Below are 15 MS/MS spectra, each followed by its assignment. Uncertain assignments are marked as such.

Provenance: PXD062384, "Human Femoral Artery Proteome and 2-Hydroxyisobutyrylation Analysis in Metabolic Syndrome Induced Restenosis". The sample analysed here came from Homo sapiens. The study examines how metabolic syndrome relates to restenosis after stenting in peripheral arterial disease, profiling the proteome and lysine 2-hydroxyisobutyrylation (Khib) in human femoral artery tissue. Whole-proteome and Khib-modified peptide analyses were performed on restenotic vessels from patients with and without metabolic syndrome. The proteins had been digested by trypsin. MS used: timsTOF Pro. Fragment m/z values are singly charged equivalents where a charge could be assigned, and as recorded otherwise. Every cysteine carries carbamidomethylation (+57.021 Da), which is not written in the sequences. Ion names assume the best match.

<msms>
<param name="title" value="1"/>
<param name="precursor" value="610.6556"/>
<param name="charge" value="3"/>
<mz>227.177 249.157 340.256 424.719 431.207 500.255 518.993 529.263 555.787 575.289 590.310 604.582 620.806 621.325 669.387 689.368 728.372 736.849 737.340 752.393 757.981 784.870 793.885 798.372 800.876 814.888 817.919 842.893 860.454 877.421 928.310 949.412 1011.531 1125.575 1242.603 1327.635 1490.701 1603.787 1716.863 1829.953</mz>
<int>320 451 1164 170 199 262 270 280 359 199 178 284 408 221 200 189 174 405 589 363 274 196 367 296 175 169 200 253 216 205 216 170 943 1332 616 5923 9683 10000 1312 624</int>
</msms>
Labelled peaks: 1603.787 is y14, 1490.701 is y13, 1327.635 is y12, 1125.575 is y10, 1716.863 is y15, 340.256 is b3, 1011.531 is y9, 1829.953 is precursor, 737.340 is y13-NH3++, 620.806 is y11++, 736.849 is y13-H2O++, 793.885 is y14-NH3++, 227.177 is b2
Best match: LLIYSN(deam)NQRPSGVPDR
Match confidence: likely, 80%
Other candidates: LLIYSNN(deam)QRPSGVPDR (unlikely, 5%); another sequence or form (unlikely, 15%)
Positional isomers that this scan does not fully resolve.

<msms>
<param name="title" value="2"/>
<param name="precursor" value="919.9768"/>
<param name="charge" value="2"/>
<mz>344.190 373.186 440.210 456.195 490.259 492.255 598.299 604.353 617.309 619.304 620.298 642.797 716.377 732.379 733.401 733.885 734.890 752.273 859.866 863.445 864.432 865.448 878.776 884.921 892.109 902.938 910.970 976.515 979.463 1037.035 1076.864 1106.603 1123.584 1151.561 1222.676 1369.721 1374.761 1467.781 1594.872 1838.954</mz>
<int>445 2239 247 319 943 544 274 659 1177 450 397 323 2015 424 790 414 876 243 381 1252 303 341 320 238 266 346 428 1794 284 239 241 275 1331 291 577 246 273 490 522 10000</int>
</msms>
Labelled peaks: 1838.954 is precursor, 373.186 is b3, 716.377 is b6, 976.515 is b8, 1123.584 is y9, 863.445 is b7, 617.309 is b5, 490.259 is y4, 604.353 is int(PFVFL), 1594.872 is y13, 619.304 is y5, 344.190 is y3-H2O, 910.970 is precursor-H2O++, 732.379 is y6, 733.885 is y12++, 1369.721 is y11
Best match: FN(-nh3)KPFVFLMIEQNTK
Match confidence: likely, 70%
Other candidates: another sequence or form (unlikely, 30%)

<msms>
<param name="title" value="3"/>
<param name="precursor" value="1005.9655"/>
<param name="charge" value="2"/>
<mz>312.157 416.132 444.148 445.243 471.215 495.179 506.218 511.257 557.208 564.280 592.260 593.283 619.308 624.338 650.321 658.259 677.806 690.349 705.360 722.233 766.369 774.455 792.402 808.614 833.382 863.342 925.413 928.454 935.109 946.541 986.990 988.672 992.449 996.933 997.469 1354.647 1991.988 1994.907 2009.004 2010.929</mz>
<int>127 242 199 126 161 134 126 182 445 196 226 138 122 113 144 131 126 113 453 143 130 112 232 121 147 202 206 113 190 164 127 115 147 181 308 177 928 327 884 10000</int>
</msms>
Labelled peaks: 2010.929 is precursor, 705.360 is b6, 997.469 is precursor-NH3++, 792.402 is b7, 506.218 is y4, 619.308 is y5, 928.454 is y16++
Best match: (+26)-ELEGHISDLQEDLDSER
Match confidence: unlikely, 35%
Other candidates: another sequence or form (likely, 65%)

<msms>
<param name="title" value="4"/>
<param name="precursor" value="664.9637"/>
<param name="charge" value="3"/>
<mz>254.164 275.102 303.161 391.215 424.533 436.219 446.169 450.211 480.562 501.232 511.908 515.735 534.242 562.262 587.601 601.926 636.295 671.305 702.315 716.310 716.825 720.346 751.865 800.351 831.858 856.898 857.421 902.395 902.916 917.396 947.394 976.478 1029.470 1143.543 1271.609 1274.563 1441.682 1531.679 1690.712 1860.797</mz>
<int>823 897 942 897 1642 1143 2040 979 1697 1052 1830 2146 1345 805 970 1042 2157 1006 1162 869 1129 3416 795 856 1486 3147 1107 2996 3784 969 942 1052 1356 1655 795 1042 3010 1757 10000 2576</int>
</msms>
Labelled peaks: 1690.712 is b14, 902.395 is b15++, 1860.797 is b16, 636.295 is b11++, 446.169 is y4-NH3, 1029.470 is b9, 303.161 is y3, 947.394 is y8-NH3, 391.215 is b3, 716.310 is b12++, 254.164 is b2, 562.262 is y5, 1271.609 is b11
Best match: RPHETGGYMLECVCLGN
Match confidence: confident, 99%

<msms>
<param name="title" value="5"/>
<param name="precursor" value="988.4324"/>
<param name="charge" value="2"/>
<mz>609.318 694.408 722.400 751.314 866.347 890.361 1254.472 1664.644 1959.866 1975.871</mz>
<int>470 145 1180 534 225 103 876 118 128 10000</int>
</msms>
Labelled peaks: 1975.871 is precursor, 722.400 is b6, 1254.472 is y11, 751.314 is y7, 609.318 is b5, 866.347 is y8, 694.408 is a6, 1664.644 is y14
Best match: VVICHLPCMN(deam)GGQCSSR
Match confidence: probable, 90%

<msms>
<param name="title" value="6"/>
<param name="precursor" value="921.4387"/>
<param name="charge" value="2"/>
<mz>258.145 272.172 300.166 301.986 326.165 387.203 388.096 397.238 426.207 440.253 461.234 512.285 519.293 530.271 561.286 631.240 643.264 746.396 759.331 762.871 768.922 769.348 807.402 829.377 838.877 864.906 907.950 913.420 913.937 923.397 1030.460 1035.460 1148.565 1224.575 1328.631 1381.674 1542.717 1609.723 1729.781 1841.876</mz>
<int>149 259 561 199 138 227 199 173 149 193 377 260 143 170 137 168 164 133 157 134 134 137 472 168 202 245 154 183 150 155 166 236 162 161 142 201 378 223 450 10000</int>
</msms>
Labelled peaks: 1841.876 is precursor, 300.166 is b2, 807.402 is b7, 1542.717 is y13, 461.234 is y4, 272.172 is a2, 864.906 is y14++, 1035.460 is y8, 387.203 is b3, 1148.565 is y9, 759.331 is y6, 258.145 is y2-H2O, 426.207 is b4-H2O
Best match: LWSGYSLLYFEGQEK, carrying a sodium ion in place of a proton (+21.982 Da) at an undetermined site
Match confidence: probable, 90%

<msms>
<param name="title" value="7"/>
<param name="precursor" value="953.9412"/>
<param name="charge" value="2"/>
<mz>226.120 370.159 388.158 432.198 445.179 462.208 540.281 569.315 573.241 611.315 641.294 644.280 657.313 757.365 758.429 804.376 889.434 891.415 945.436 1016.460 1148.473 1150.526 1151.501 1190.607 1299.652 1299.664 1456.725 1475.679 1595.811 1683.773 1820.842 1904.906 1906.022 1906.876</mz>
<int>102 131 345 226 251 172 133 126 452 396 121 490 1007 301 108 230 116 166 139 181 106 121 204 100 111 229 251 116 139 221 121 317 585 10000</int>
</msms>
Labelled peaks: 1906.876 is precursor, 657.313 is y5, 644.280 is b6, 573.241 is b5, 388.158 is b3, 757.365 is b7, 445.179 is b4, 804.376 is y6, 432.198 is y3, 1016.460 is b9, 891.415 is y7, 945.436 is precursor-NH3++, 1150.526 is y9, 1475.679 is b13
Best match: SHYGQALCVSFPQPCR
Match confidence: confident, 99%

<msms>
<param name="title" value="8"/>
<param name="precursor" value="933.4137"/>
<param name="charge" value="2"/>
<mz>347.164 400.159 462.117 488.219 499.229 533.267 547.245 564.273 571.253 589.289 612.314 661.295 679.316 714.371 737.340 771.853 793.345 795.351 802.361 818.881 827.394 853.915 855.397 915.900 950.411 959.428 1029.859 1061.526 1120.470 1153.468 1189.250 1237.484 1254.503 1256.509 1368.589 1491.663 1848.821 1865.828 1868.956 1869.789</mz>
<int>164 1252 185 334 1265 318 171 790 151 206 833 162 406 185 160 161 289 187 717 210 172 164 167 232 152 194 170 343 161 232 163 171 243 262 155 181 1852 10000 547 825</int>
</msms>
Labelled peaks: 499.229 is b4, 400.159 is b3, 612.314 is b5, 564.273 is y4, 802.361 is y13++, 793.345 is y6, 1254.503 is y10, 1153.468 is y9, 827.394 is b7, 547.245 is y4-NH3, 1237.484 is y10-NH3, 661.295 is y5-NH3
Best match: FDHVITNMN(deam)N(deam)NYEPR
Match confidence: unlikely, 20%
Other candidates: FDHVITNMN(deam)NN(deam)YEPR (unlikely, 15%); FDHVITN(deam)MNNN(deam)YEPR (unlikely, 10%); FDHVITN(deam)MNN(deam)NYEPR (unlikely, 10%); another sequence or form (possible, 45%)
Positional isomers that this scan does not fully resolve.

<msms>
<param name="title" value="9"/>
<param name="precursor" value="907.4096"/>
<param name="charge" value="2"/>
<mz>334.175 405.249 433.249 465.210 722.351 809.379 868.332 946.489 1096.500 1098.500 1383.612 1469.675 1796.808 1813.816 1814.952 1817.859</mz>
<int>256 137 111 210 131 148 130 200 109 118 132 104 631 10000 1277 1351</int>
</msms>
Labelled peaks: 1813.816 is precursor, 946.489 is y9, 868.332 is b8, 1469.675 is y14
Best match: SQETGDLDVGGLQETDK + a sodium ion in place of a proton (+21.982 Da) (site open)
Match confidence: possible, 40%
Other candidates: another sequence or form (possible, 60%)

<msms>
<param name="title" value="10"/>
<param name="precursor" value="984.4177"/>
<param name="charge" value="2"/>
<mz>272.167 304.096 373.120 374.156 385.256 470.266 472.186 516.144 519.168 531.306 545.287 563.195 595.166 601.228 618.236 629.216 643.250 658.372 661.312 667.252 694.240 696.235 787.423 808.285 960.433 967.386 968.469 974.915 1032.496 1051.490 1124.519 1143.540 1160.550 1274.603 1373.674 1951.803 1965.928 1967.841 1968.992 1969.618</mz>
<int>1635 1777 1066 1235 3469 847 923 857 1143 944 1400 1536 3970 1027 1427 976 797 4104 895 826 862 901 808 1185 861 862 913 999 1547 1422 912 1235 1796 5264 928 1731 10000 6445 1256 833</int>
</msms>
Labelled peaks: 1274.603 is y11, 658.372 is y5, 595.166 is b5, 385.256 is y3, 1160.550 is y10, 304.096 is b3, 272.167 is y2, 1032.496 is y9, 545.287 is y4, 1143.540 is y10-NH3, 808.285 is b7, 1373.674 is y12, 694.240 is b6
Best match: GDMMCVNQN(-nh3)GGYLCIPR
Match confidence: likely, 65%
Other candidates: another sequence or form (unlikely, 35%)

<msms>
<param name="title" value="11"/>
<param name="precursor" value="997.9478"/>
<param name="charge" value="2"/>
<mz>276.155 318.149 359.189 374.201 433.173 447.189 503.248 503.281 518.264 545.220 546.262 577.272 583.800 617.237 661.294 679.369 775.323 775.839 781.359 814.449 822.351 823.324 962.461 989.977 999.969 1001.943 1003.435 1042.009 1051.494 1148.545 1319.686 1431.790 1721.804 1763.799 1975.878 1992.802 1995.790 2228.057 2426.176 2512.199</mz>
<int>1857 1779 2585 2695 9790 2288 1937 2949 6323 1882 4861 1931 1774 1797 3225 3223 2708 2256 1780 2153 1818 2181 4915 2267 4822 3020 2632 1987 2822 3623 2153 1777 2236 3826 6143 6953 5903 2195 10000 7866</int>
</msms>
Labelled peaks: 433.173 is b4, 518.264 is a5, 962.461 is y8, 546.262 is b5, 1763.799 is y15, 1148.545 is y9, 661.294 is b6, 503.281 is y4, 775.323 is b7, 276.155 is y2, 781.359 is y13++, 318.149 is b3
Best match: MVSDIN(deam)NAWGCLEQVEK isolated at M+1
Match confidence: possible, 60%
Other candidates: MVSDINN(deam)AWGCLEQVEK isolated at M+1 (unlikely, 25%); another sequence or form (unlikely, 15%)

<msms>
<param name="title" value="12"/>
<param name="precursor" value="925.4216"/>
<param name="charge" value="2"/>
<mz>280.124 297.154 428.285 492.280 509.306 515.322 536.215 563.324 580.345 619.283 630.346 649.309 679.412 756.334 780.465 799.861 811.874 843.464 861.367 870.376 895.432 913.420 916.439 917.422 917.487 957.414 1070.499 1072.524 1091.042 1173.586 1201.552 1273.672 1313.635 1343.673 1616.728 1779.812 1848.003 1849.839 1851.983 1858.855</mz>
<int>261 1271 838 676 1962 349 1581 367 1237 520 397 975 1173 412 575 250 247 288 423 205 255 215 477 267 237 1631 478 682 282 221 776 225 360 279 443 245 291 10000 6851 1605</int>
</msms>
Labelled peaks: 1849.839 is precursor, 957.414 is y8, 536.215 is b4, 649.309 is b5, 1201.552 is y10, 619.283 is y5, 1070.499 is y9, 756.334 is y6, 799.861 is y13-NH3++, 870.376 is y7
Best match: AYWDIMISNHQNSN(deam)R
Match confidence: possible, 45%
Other candidates: AYWDIMISNHQN(deam)SNR (unlikely, 30%); AYWDIMISNHQ(deam)NSNR (unlikely, 25%)
Positional isomers that this scan does not fully resolve.

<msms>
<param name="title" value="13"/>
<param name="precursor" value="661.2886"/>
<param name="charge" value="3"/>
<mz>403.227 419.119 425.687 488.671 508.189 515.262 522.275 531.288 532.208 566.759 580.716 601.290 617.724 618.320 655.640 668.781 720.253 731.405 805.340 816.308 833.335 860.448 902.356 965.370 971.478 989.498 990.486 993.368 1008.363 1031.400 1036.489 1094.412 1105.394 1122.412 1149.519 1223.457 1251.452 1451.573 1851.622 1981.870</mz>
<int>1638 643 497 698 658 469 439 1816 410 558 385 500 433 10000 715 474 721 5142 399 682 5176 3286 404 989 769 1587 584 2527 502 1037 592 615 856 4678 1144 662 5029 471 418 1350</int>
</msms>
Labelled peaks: 618.320 is y5, 833.335 is b8, 731.405 is y6, 1251.452 is b11, 1122.412 is b10, 860.448 is y7, 993.368 is b9, 531.288 is y4, 403.227 is y3, 989.498 is y8, 1149.519 is y9, 965.370 is a9, 1105.394 is b10-NH3, 971.478 is y8-H2O, 720.253 is b7, 488.671 is b9-NH3++, 816.308 is b8-NH3, 1223.457 is a11, 1094.412 is a10, 601.290 is y5-NH3, 1451.573 is b13, 617.724 is b11-NH3++, 532.208 is int(LCEE), 805.340 is a8
Best match: N(-nh3)PCHNGGLCEEISQEVR
Match confidence: unlikely, 35%
Other candidates: NPCHN(-nh3)GGLCEEISQEVR (unlikely, 35%); another sequence or form (unlikely, 30%)
Positional isomers that this scan does not fully resolve.

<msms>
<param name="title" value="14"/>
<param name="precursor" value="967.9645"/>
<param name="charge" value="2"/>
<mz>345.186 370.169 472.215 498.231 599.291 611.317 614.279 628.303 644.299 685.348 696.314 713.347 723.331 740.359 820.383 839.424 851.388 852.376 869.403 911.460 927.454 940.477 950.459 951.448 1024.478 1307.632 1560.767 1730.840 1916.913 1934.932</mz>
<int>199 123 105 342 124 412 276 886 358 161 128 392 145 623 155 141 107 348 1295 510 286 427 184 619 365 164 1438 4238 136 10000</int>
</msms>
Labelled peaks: 1934.932 is precursor, 1730.840 is y18, 1560.767 is y16, 628.303 is y6, 911.460 is y9, 1024.478 is b11, 345.186 is y3, 1307.632 is b14, 472.215 is b5
Best match: GFP(ox)GPP(ox)GP(ox)P(ox)GVP(ox)GLPGEP(ox)GR
Match confidence: unlikely, 25%
Other candidates: GFP(ox)GPP(ox)GP(ox)P(ox)GVP(ox)GLP(ox)GEPGR (unlikely, 5%); another sequence or form (likely, 70%)
Positional isomers that this scan does not fully resolve.

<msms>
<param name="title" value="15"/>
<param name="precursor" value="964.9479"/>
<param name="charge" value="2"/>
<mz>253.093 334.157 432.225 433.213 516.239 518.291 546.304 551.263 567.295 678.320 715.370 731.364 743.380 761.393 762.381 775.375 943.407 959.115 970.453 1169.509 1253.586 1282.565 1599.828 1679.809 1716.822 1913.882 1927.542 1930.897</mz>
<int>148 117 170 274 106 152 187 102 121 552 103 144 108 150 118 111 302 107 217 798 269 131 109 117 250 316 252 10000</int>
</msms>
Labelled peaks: 943.407 is y9, 433.213 is b4, 761.393 is b7, 1282.565 is y12, 743.380 is b7-H2O
Best match: FN(deam)AVLTNPQGDYDTSTGK
Match confidence: unlikely, 35%
Other candidates: FNAVLTNPQ(deam)GDYDTSTGK (unlikely, 15%); FNAVLTN(deam)PQGDYDTSTGK (unlikely, 5%); another sequence or form (possible, 45%)
Positional isomers that this scan does not fully resolve.